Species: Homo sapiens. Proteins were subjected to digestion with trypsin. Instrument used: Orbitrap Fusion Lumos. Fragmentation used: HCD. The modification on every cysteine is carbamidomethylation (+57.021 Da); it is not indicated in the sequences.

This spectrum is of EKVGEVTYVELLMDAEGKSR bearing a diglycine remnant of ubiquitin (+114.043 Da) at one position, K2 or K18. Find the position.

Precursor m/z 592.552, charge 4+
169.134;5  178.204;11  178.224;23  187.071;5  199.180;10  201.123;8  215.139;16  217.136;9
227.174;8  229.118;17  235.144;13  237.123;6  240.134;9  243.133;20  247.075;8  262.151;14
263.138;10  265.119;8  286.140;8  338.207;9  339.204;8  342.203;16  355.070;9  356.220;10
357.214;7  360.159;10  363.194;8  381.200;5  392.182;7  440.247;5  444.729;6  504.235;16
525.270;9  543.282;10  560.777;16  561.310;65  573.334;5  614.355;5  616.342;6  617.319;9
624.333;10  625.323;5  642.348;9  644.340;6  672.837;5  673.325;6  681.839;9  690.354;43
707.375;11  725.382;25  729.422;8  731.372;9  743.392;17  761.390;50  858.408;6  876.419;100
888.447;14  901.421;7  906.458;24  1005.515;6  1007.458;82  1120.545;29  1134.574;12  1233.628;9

y4 at 561.310, y7 at 876.419 and y8 at 1007.458: consistent with K18, not with K2. The position is K18, as in EKVGEVTYVELLMDAEGK[GG]SR.

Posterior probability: 0.99
What each peak is:
internal GE	187.071
internal LL-CO	199.180
internal VT	201.123
internal EL-CO	215.139
internal LL	227.174
internal EV	229.118
internal TY-CO	237.123
b2-H2O	240.134
internal EL	243.133
internal MD	247.075
y2	262.151
b5-H2O(2+)	263.138
internal TY	265.119
internal VGE	286.140
internal ELL-H2O	338.207
b3-H2O	339.204
internal VEL	342.203
internal ELL	356.220
b3	357.214
internal LMD	360.159
b7-H2O(2+)	363.194
y6(2+)	381.200
internal YVE	392.182
b8-H2O(2+)	444.729
y8(2+)	504.235
b5-H2O	525.270
b5	543.282
y9(2+)	560.777
y4	561.310
a6	614.355
y10(2+)	617.319
b11(2+)	624.333
b6-NH3	625.323
b6	642.348
y11-H2O(2+)	672.837
y5-NH3	673.325
y11(2+)	681.839
y5	690.354
b7-H2O	725.382
y12(2+)	731.372
b7	743.392
y6	761.390
y7-H2O	858.408
y7	876.419
b8-H2O	888.447
b8	906.458
y8	1007.458
y9	1120.545
b10	1134.574
y10	1233.628